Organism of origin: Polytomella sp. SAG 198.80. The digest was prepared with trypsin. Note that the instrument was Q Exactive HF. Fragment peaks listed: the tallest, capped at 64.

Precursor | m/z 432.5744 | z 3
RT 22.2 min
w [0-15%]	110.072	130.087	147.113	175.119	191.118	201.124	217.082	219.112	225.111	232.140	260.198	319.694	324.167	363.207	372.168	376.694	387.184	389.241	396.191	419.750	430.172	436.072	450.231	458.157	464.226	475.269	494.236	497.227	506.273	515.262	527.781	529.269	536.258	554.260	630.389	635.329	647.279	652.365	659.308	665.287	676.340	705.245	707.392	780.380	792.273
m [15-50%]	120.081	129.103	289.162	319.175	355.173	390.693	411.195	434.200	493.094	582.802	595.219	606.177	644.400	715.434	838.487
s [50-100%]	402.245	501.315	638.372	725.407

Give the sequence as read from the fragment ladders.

From precursor m/z 432.5744 and charge 3+, the neutral mass comes to 1294.701 Da.

y-ion ladder, read starting at the C-terminus, from H2O plus a proton (19.018):
y1 175.119: +156.101 = R
y2 232.140: +57.021 = G
y3 289.162: +57.022 = G
y4 402.245: +113.083 = L/I
y5 501.315: +99.070 = V
y6 638.372: +137.057 = H
y7 725.407: +87.035 = S
y8 838.487: +113.080 = L/I
From: last y ion; to: whole peptide (MH+); difference: 457.22 = an unresolved gap

From these steps alone: [457.22 Da]LSHVLGGR. Mass does not tell L from I, so L stands for either.

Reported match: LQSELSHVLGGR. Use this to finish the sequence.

The gap of 457.22 is LQSE, calculated 457.217.
Its calculated mass is 1294.699 Da, and the precursor gives 1294.701.

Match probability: 99%
Identified fragments: 110.072 -> imm H | 175.119 -> y1 | 201.124 -> int LS | 217.082 -> int SE | 232.140 -> y2 | 289.162 -> y3 | 319.694 -> y6++ | 324.167 -> int SHV | 363.207 -> y7++ | 402.245 -> y4 | 419.750 -> y8++ | 475.269 -> y9-H2O++ | 501.315 -> y5 | 527.781 -> y10++ | 638.372 -> y6 | 707.392 -> y7-H2O | 725.407 -> y7 | 838.487 -> y8